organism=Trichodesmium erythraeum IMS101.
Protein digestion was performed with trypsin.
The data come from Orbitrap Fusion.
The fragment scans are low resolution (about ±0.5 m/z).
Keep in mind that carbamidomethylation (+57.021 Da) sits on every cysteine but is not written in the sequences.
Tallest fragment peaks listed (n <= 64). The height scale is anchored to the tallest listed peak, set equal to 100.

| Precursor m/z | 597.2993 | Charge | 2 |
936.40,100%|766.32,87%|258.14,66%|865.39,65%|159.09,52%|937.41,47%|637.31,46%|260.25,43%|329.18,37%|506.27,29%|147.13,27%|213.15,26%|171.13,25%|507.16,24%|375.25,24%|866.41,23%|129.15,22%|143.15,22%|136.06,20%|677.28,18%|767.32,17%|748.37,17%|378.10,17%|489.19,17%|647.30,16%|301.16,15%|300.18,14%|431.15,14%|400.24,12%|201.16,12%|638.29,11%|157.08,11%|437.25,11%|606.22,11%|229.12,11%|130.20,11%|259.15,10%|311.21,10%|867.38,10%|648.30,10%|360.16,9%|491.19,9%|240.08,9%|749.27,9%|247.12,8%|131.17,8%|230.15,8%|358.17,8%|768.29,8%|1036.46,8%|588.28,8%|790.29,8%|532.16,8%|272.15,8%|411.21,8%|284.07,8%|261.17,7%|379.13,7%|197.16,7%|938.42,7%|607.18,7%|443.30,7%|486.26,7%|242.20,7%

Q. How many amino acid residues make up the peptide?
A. Residues: 11.

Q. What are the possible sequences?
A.
1) TGVAVEMMDLK (prob. 99%)

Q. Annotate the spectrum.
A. 129.15 [y(1)-H2O+], 147.13 [y(1)+], 159.09 [b(2)+], 240.08 [b(3)-H2O+], 242.20 [y(2)-H2O+], 258.14 [b(3)+], 260.25 [y(2)+], 301.16 [a(4)+], 311.21 [b(4)-H2O+], 329.18 [b(4)+], 358.17 [y(3)-NH3+], 375.25 [y(3)+], 400.24 [a(5)+], 411.21 [b(5)-NH3+], 506.27 [y(4)+], 588.28 [parent-H2O++], 637.31 [y(5)+], 638.29 [y(5)+ iso1], 748.37 [y(6)-H2O+], 749.27 [y(6)-H2O+ iso1], 766.32 [y(6)+], 767.32 [y(6)+ iso1], 865.39 [y(7)+], 866.41 [y(7)+ iso1], 936.40 [y(8)+], 937.41 [y(8)+ iso1]

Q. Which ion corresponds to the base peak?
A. The ion y(8)+ accounts for m/z 936.40: the last 8 residues (AVEMMDLK), charge 1+.

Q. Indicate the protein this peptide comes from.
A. Flavin reductase-like, FMN-binding (Tery_0302, Q119P3), residues 290 to 300.